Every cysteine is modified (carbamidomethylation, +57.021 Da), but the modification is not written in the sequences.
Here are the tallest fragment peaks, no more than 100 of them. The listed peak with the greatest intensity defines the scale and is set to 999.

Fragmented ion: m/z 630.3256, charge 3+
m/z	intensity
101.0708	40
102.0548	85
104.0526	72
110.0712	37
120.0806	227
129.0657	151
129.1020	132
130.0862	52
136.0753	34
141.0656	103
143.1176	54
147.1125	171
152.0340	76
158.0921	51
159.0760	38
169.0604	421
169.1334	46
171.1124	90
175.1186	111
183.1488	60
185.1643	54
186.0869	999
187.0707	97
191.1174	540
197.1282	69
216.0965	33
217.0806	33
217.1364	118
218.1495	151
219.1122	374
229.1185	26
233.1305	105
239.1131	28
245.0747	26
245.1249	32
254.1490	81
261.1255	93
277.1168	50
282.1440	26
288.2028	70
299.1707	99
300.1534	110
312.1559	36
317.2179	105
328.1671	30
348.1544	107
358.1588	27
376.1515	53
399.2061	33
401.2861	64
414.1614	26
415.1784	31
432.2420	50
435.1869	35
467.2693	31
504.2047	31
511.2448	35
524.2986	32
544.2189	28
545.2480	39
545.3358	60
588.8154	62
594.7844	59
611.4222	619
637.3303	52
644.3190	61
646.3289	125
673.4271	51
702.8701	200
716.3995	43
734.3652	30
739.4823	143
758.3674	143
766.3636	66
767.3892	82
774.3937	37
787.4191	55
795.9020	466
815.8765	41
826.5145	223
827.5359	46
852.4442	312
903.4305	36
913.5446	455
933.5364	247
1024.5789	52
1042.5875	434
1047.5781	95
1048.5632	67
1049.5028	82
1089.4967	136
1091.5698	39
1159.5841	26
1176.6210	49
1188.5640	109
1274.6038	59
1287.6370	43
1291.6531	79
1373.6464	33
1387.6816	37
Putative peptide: GQLGELDENPYKLDVAK
Confidence: almost certain
Modifications: none; Formula: C83H133N21O29; Precursor error: -1.5 ppm; Cleavages seen: 13 of 16; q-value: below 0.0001
Explained peaks:
101.07	Q immonium
102.05	E immonium
129.10	y1-H2O
130.09	y1-NH3
136.08	Y immonium
147.11	y1
158.09	a2
169.06	b2-NH3
186.09	b2
218.15	y2
282.14	b3-NH3
299.17	b3
300.15	int LGE
317.22	y3
358.16	int ELD
415.18	int GELD
432.24	y4
467.27	y8²⁺
504.20	int ENPY
524.30	y9²⁺
588.82	y10²⁺
646.33	y11²⁺
673.43	y6
702.87	y12²⁺
716.40	int PYKLDV
767.39	y13²⁺
795.90	y14²⁺
852.44	y15²⁺
933.54	y8
1047.58	y9
1176.62	y10
1291.65	y11
Likely also present: AFESSQPILLR, 2+, precursor 630.85. Ions: y1 175.12, b2 219.11, y2 288.20, b3 348.15, y3 401.29, b4 435.19, y5 611.42, y6 739.48, y7 826.51, y8 913.54, y9 1042.59

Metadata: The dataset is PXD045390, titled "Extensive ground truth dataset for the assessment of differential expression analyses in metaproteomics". Digest: trypsin. Instrument: Orbitrap Exploris 480 (fragmentation by HCD).